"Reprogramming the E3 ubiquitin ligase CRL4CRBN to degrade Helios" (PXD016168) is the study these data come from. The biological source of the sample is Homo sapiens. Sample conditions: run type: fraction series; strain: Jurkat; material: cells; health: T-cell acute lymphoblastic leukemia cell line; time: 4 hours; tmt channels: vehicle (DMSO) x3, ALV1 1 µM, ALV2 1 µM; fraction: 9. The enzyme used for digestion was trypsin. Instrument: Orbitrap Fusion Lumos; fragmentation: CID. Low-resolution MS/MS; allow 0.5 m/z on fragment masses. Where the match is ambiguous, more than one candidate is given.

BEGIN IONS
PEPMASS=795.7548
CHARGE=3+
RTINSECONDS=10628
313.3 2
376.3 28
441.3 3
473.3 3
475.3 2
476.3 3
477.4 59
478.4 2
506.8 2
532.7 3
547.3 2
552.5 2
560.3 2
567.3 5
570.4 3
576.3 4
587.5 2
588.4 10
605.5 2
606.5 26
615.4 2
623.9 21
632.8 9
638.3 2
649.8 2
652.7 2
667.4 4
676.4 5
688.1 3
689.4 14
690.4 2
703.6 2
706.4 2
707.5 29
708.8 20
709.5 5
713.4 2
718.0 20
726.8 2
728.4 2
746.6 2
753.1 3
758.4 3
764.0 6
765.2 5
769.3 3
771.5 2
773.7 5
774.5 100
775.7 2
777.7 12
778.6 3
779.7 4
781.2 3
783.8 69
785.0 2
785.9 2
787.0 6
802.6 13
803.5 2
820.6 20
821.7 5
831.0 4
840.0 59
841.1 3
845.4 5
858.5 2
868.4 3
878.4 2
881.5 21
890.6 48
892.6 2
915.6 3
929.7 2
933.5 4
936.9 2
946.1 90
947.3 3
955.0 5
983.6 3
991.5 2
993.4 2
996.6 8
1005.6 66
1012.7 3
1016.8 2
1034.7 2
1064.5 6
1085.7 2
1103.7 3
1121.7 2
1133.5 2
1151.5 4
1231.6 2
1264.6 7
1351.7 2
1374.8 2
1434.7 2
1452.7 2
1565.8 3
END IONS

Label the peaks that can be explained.
b13-H2O²⁺ (774.5), b16-H2O²⁺ (946.1), b13²⁺ (783.8), b17²⁺ (1005.6), y2 (477.4), b14²⁺ (840.0), b15²⁺ (890.6), y4 (707.5), y1 (376.3), y3 (606.5), b15-H2O²⁺ (881.5), b10-H2O²⁺ (623.9), y5 (820.6), b12-H2O²⁺ (718.0), y4-H2O (689.4), y5-H2O (802.6), y3-H2O (588.4), b10²⁺ (632.8), b17-H2O²⁺ (996.6), b10 (1264.6), b8 (1064.5), b11²⁺ (676.4), y5 iso1 (821.7), b16²⁺ (955.0), b9-H2O²⁺ (567.3), b9 (1151.5), b9²⁺ (576.3), b11-H2O²⁺ (667.4), b14-H2O²⁺ (831.0), b13 (1565.8), b2 (476.3), y6-H2O (915.6), y8-H2O (1103.7), y7 (1034.7), b7 (993.4), b12 (1452.7), b11 (1351.7), b6 (878.4), y2 iso1 (478.4), b3 (547.3), y4-H2O iso1 (690.4)

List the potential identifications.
{"[TMT6plex]-DMATETDASLSTLLTETK[TMT6plex]": 0.99}

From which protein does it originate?
Tudor and KH domain-containing protein (TDRKH, Q9Y2W6), residues 511 to 528.

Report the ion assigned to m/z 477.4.
It is y2 at m/z 477.4: the last 2 residues (TK), charge 1+.